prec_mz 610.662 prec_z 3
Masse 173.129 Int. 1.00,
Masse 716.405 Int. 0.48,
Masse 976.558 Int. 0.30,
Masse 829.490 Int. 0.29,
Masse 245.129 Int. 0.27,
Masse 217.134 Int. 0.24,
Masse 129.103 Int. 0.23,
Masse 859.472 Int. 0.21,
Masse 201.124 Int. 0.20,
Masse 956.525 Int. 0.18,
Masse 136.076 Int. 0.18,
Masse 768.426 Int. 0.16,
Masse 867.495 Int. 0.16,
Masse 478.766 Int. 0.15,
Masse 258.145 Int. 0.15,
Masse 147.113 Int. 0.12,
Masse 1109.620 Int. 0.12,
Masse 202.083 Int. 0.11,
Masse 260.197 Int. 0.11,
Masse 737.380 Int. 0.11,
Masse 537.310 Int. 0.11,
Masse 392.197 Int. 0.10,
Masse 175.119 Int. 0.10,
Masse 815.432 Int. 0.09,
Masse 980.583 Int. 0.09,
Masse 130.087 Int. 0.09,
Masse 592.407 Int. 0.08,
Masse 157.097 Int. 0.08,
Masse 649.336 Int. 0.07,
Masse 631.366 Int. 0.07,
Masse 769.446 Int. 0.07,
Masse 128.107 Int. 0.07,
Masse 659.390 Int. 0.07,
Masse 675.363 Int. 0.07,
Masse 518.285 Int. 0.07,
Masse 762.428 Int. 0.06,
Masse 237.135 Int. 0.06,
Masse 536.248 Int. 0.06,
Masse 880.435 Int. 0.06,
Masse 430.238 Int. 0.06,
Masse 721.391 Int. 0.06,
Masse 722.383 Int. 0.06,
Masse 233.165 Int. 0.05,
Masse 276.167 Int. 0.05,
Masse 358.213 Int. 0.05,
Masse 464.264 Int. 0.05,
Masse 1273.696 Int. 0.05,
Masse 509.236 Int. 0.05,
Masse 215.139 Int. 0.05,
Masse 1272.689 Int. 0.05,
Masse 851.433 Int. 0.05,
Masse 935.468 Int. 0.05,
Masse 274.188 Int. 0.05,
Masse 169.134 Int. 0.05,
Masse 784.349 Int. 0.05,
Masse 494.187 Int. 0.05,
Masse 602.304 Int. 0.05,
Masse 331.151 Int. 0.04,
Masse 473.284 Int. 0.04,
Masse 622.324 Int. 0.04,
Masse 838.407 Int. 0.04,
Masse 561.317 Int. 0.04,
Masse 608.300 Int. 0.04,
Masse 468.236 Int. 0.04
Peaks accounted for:
129.103	y1-H2O
130.087	y1-NH3
136.076	Imm-Y
147.113	y1
173.129	a2
201.124	b2
258.145	b3
260.197	y2
494.187	internal-SNYE
509.236	internal-HLEE
518.285	y4
631.366	y5
737.380	y12++
768.426	y6
815.432	y14++
867.495	y7
980.583	y8
1109.620	y9
1272.689	y10
1273.696	y10 iso1
Interpretation: SIGVSNYEIVHLEELK
Match confidence: firm, 99%
Intensity explained: 42% | Backbone bonds with an ion: 12 of 15 | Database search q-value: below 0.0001 | Neutral mass: 1828.964 Da | Stretches of unproven order: S1-I2, S5-N6
Probably mixed in: NPHVLNISPPLLMETR, 3+, precursor 611.00. Ions: y1 175.119, y2 276.167, y4 536.248, b5 561.317, y5 649.336, b6 675.363, y7 859.472, y8 956.525

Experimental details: Protein cleavage by trypsin. Fragmentation mode: HCD.